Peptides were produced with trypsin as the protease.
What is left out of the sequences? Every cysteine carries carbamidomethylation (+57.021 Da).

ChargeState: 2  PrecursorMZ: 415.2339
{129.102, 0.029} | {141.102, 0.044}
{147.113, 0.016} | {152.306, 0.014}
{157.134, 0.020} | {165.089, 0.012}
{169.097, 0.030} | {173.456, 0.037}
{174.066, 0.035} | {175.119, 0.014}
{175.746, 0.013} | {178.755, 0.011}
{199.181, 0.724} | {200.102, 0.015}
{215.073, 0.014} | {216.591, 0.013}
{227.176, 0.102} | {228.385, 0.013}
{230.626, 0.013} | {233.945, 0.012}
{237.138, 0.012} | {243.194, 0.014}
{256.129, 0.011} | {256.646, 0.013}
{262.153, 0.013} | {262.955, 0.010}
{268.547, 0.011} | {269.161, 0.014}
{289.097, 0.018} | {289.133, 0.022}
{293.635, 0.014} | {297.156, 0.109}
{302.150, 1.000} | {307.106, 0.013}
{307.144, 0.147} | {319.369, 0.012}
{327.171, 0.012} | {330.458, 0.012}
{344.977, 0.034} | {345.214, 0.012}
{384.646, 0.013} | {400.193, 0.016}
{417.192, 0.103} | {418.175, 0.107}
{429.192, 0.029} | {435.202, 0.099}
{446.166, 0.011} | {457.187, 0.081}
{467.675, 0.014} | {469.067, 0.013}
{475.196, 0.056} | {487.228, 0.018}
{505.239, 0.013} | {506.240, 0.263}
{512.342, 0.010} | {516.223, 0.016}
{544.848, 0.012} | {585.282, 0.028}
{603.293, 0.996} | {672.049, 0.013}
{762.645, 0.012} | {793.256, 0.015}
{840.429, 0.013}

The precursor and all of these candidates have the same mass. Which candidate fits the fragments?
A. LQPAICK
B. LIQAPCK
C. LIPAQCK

Option: C; peptide: LIPAQCK. b and y ions matched in the spectrum: 2 for A, 5 for B and 7 for C.

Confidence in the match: secure
Marked peaks: y5++ at 302.150, y5 at 603.293, a2 at 199.181, y4 at 506.240, y2 at 307.144, int. PAQ at 297.156, y3-NH3 at 418.175, y3-H2O at 417.192, b2 at 227.176, y3 at 435.202, int. PAQC at 457.187, int. PA-CO at 141.102, int. PA at 169.097, y1-H2O at 129.102, y2-H2O at 289.133, int. QC at 289.097, y1 at 147.113, int. AQ at 200.102, y5-NH3++ at 293.635